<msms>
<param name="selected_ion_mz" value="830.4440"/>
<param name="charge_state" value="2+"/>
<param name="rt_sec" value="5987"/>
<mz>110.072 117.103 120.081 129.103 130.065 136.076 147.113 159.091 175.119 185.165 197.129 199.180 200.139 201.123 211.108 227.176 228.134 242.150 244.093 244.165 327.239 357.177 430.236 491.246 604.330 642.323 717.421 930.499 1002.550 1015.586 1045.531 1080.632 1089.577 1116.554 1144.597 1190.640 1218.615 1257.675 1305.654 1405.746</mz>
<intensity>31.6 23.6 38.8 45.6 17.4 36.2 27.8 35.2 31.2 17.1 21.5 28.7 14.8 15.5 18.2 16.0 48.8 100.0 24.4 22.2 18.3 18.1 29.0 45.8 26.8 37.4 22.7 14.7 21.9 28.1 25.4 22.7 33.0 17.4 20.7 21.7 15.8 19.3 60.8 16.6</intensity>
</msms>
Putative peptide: AGLISESGDILIDQTK [secure, 99%]
Modified residues: none
Formula: C71H122N18O27
Monoisotopic mass: 1658.8727 Da
Precursor mass error: +0.5 ppm
Intensity explained: 35%
Cleavages seen: 9 of 15
Residues whose order the peaks leave open: A1-L3, G8-I10, D13-T15
Peak identities:
y1 +K	147.113
y4 +DQT	491.246
y5 +I	604.330
y6 +L	717.421
y9 +GDI	1002.550
y10 +S	1089.577
y11 +E	1218.615
y12 +S	1305.654
b3 +AGL	242.150
y1-H2O	129.103
Probable co-eluting peptide: VQEAALNENLFLVDEQDKVVGR, charge 3, m/z 829.44; its peaks: y1 175.119, b2 228.134, b3 357.177, y8 930.499, y9 1045.531, y10 1144.597, y11 1257.675

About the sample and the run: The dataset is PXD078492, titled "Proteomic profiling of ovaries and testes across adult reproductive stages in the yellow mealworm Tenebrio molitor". The biological source of the sample is Tenebrio molitor. Experimental condition: material: ovary; time: 1 days post-eclosion. The digestion used trypsin. Fragmentation: HCD; instrument: Q Exactive HF.